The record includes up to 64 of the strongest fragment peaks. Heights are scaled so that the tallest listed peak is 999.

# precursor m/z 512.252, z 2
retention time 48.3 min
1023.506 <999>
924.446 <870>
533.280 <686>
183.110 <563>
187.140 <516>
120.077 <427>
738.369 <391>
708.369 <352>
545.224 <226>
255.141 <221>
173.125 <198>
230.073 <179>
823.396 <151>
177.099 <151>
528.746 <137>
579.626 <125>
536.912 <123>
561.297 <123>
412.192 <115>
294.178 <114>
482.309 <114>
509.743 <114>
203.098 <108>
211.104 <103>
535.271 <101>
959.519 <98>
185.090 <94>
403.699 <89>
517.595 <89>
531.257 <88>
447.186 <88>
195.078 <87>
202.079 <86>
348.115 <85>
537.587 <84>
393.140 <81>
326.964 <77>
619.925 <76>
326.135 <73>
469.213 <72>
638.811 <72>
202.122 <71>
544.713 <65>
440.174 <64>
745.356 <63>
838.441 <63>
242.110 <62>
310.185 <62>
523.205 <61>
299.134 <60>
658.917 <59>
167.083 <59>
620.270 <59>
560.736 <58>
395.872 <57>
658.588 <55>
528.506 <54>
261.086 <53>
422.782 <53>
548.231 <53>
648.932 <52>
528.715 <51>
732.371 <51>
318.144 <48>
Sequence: GDISVEEFK
Probability correct: 90%
Not ruled out: none
Molecular formula: C45H70N10O17
Monoisotopic mass: 1022.4920 Da
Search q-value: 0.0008
Source protein: Transcriptional activator TenA (CPM_0792, A0A1N5U5B4)
Residues: 36-44
Neutral mass: 1022.489 Da
Order taken from the database: G1-I3, S4-E7, F8-K9
Assigned peaks: {"y2": 294.178, "y6": 738.369, "precursor": 1023.506}

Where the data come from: Sampled organism(s): Cuniculiplasma divulgatum. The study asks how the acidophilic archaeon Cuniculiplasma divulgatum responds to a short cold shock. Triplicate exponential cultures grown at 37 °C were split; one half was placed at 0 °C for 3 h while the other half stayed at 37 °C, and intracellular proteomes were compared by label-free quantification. Conditions of this sample: strain: S5 (JCM 30642T); material: cells; medium: modified DSMZ medium 88. Protease used: trypsin.